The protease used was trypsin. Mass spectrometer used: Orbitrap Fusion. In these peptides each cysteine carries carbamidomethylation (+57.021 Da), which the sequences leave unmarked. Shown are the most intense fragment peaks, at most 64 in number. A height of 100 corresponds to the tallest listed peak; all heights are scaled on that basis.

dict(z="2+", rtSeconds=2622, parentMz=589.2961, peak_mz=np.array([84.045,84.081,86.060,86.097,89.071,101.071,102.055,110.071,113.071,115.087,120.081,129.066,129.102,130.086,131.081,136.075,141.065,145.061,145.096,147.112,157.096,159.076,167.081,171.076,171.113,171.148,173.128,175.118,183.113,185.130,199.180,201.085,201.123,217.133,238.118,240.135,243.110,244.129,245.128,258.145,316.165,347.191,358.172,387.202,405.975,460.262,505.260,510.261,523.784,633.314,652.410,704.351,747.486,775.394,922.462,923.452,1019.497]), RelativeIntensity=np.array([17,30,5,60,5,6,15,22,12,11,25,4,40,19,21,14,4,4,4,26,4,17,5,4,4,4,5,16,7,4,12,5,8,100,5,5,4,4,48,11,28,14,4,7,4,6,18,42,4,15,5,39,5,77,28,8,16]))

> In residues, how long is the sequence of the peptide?
Length: 12 residues.

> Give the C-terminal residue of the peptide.
Lysine, symbol K.

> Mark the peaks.
y1 at 147.112, y3 at 347.191, y5 at 505.260, y6 at 633.314, y7 at 704.351, y8 at 775.394, y9 at 922.462, y10++ at 510.261, b2 at 159.076, y1-H2O at 129.102, y1-NH3 at 130.086, y2-H2O at 258.145, b2-H2O at 141.065, b3-H2O at 238.118, a2 at 131.081, internal-AE at 201.085, internal-PF-CO at 217.133, internal-PF at 245.128, internal-PFA at 316.165, internal-AAQS at 358.172, internal-PFAA at 387.202, Imm-E-H2O at 84.045, Imm-K-NH3 at 84.081, Imm-Q at 101.071, Imm-E at 102.055, Imm-F at 120.081

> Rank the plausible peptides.
GTPFAAQSAAEK
Confidence: 99%